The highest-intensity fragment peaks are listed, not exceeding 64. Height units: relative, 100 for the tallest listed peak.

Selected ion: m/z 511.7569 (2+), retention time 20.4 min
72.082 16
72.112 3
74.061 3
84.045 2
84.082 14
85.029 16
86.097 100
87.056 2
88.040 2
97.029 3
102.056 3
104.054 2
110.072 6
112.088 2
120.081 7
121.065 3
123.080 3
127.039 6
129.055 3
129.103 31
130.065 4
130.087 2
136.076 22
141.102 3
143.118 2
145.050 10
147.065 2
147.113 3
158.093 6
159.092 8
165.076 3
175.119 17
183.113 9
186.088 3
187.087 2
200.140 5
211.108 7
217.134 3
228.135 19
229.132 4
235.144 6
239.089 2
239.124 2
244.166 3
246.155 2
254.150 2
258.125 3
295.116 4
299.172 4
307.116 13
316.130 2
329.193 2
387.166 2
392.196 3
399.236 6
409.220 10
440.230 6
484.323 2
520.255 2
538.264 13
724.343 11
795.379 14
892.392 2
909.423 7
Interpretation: INAWEYAR - 99%
Modifications: none
Molecular formula: C47H67N13O13
Precursor mass error: +1.1 ppm
Intensity explained: 57%
Bonds covered: 7 of 7
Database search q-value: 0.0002
Interpreted peaks: immonium E-H2O at 84.045; immonium L/I at 86.097; immonium N at 87.056; immonium E at 102.056; immonium R-NH3 at 112.088; immonium Y at 136.076; y1-NH3 at 158.093; immonium W at 159.092; y1 at 175.119; int(NA) at 186.088; a2 at 200.140; b2-NH3 at 211.108; b2 at 228.135; y2-NH3 at 229.132; y2 at 246.155; int(AW) at 258.125; b3 at 299.172; int(WE) at 316.130; int(AWE) at 387.166; y3-NH3 at 392.196; y3 at 409.220; y4-H2O at 520.255; y4 at 538.264; y5 at 724.343; y6 at 795.379; y7-NH3 at 892.392; y7 at 909.423

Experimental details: The sample analysed here came from Nitrospira moscoviensis. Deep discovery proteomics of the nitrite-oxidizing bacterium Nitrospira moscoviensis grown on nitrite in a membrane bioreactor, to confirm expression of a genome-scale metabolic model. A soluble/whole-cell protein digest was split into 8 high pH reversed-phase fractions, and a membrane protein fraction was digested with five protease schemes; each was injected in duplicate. The peptides result from digestion with trypsin. What were the spectra measured on? Q Exactive.